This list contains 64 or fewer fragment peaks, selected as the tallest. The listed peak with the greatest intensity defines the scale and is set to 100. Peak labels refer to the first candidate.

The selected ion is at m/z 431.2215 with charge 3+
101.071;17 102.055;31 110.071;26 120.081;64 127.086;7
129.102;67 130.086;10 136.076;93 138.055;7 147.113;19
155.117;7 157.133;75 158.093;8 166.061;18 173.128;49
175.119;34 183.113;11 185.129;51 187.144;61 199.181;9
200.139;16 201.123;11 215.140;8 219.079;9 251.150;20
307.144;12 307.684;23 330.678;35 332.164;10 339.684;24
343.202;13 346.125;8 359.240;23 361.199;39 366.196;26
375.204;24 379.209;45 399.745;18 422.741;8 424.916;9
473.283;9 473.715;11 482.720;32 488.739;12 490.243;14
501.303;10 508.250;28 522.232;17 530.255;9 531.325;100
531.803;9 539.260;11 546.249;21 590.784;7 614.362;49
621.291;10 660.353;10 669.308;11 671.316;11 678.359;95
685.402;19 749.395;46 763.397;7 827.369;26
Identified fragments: y1 at 147.113 | y2 at 307.144 | y4 at 522.232 | y5 at 669.308 | y7 at 827.369 | y8++ at 482.720 | y9++ at 539.260 | b2 at 215.140 | y1-H2O at 129.102 | y1-NH3 at 130.086 | y8-H2O++ at 473.715 | y9-H2O++ at 530.255 | a2 at 187.144 | imm(Q) at 101.071 | imm(H) at 110.071 | imm(F) at 120.081
Proposed peptide: TLIHSAFSQC[Carbamidomethyl]K
Match probability: 0.99
Competing matches: n/a
Mods: carbamidomethylation on C10
Formula: C56H90N16O17S
Error: +2.8 ppm
Intensity explained: 25%
Backbone bonds with an ion: 7 of 10
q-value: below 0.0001
Another precursor seems to contribute: LAM[Oxidation]TAAIR, charge 2, m/z 431.74; its peaks: y1 at 175.119 | b2 at 185.129 | b3 at 332.164 | y3 at 359.240 | y5 at 531.325 | y6 at 678.359 | y7 at 749.395

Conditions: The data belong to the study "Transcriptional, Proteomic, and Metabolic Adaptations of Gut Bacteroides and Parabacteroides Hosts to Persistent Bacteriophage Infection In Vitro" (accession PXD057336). The peptides result from digestion with trypsin. Acquired on Orbitrap Exploris 480 with HCD.